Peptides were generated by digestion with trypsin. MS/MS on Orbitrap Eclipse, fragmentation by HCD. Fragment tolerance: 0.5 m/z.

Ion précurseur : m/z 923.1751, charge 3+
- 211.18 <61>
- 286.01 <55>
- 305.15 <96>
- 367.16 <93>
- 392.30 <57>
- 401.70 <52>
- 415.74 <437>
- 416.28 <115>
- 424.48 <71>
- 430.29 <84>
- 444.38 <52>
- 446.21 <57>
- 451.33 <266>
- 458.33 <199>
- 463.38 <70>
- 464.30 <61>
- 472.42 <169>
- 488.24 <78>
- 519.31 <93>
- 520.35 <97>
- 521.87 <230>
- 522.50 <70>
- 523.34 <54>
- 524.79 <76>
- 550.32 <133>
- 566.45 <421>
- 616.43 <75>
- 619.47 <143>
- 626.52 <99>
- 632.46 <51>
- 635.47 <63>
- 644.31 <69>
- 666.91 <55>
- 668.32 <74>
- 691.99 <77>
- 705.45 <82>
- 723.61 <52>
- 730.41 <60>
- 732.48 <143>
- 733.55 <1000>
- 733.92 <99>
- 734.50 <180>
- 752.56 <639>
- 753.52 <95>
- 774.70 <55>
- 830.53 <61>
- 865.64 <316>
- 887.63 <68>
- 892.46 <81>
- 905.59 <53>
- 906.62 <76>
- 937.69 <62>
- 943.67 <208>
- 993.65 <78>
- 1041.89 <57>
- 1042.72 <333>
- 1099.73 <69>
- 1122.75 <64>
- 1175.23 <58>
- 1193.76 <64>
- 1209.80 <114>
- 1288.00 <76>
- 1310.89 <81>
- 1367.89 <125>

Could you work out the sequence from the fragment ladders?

The 3+ precursor at m/z 923.1751 corresponds to a neutral mass of 2766.503 Da.

y ladder (C-terminus first), start = water + proton (19.018):
y1 451.33: +432.31 = K(+304.21)
y2 566.45: +115.12 = D
y3 752.56: +186.11 = W
y4 865.64: +113.08 = L/I
y5 993.65: +128.01 = Q
y6 1122.75: +129.10 = E
y7 1209.80: +87.05 = S
y8 1310.89: +101.09 = T
y9 1367.89: +57.00 = G
MH+ - last y ion: 1399.62 = unidentified residues

b ions in order from the N-terminus, measured from a proton (1.007):
b1 392.30: +391.29 = S with the terminal +304.21
b2 463.38: +71.08 = A
b3 520.35: +56.97 = G
b4 619.47: +99.12 = V
b5 733.55: +114.08 = N
b6 830.53: +96.98 = P
b7 943.67: +113.14 = L/I
b8 1042.72: +99.05 = V
b9 1099.73: +57.01 = G

The complement of y 1367.89 lies 300.90 from b 1099.73: perhaps D + W (order unknown)

Combined: [+304.2071]-SAGVNPLVG[300.90 Da]GTSEQLWDK[+304.2071]. These steps give only the mass of each gap. L = Leu or Ile.

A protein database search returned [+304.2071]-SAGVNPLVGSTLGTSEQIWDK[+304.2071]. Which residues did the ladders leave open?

The gap of 300.90 is STL, calculated 301.164.
The peptide's calculated mass is 2766.505 Da.

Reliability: 99%
Peaks accounted for: 451.33 is y1+, 566.45 is y2+, 752.56 is y3+, 865.64 is y4+, 993.65 is y5+, 1122.75 is y6+, 1209.80 is y7+, 1310.89 is y8+, 1367.89 is y9+, 392.30 is b1+, 463.38 is b2+, 520.35 is b3+, 619.47 is b4+, 733.55 is b5+, 830.53 is b6+, 943.67 is b7+, 472.42 is b7++, 1042.72 is b8+, 1099.73 is b9+, 635.47 is b11-H2O++, 691.99 is b12-H2O++, 705.45 is a5+, 753.52 is y3+ isotope